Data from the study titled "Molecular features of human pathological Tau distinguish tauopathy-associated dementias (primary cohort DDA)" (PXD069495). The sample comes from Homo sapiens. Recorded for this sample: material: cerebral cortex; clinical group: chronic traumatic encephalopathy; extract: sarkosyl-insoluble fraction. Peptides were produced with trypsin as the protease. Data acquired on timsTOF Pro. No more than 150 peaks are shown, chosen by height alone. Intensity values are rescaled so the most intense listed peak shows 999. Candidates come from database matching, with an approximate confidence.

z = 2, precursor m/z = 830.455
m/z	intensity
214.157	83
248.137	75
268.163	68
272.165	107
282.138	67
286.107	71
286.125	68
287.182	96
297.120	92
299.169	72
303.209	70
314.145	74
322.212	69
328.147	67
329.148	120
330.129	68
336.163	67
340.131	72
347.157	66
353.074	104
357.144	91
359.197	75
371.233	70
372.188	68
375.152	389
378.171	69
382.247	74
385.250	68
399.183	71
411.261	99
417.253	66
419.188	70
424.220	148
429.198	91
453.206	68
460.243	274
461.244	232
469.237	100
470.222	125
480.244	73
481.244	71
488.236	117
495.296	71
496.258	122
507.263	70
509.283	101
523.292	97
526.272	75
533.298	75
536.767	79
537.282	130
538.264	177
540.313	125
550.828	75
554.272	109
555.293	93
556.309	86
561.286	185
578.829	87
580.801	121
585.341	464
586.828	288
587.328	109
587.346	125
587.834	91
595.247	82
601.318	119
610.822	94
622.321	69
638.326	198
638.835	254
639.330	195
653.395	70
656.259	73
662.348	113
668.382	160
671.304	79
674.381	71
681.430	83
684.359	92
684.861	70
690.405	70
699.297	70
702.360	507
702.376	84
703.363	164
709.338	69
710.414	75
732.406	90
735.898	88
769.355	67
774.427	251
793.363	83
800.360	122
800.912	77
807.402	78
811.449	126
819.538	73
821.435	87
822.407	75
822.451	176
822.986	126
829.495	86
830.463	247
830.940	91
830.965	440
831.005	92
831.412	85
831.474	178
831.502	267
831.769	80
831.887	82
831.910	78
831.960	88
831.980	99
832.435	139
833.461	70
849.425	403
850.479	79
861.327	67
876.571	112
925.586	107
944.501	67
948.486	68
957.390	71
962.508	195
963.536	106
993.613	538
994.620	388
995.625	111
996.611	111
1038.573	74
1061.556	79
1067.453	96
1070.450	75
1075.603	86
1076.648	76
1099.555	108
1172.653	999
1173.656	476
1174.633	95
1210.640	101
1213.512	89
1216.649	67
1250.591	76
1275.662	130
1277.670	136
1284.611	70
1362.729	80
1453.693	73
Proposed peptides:
* ESSALPLLFPC[+71.0371]GNLK | very likely, 90%
Modifications: propionamide on C11 | Elemental formula: C75H122N18O22S | Theoretical neutral mass: 1658.8702 Da | Bonds covered: 6 of 14 | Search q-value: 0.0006 | Protein match: Uroporphyrinogen-III synthase (Mgu, P10746) | Residues: 133-147 | Species: Homo sapiens | Neutral mass: 1658.895 Da | Order not shown by the fragments: E1-A4, P10-K15
Peaks accounted for: 286.11 -> b3-H2O; 347.16 -> a4; 357.14 -> b4-H2O; 375.15 -> b4; 460.24 -> a5; 470.22 -> b5-H2O; 488.24 -> b5; 586.83 -> y10++; 587.33 -> y10++ isotope; 587.83 -> y10++ 2nd isotope; 702.36 -> y6; 703.36 -> y6 isotope; 811.45 -> b8; 821.44 -> precursor-H2O++; 849.43 -> y7; 962.51 -> y8; 1075.60 -> y9; 1172.65 -> y10; 1173.66 -> y10 isotope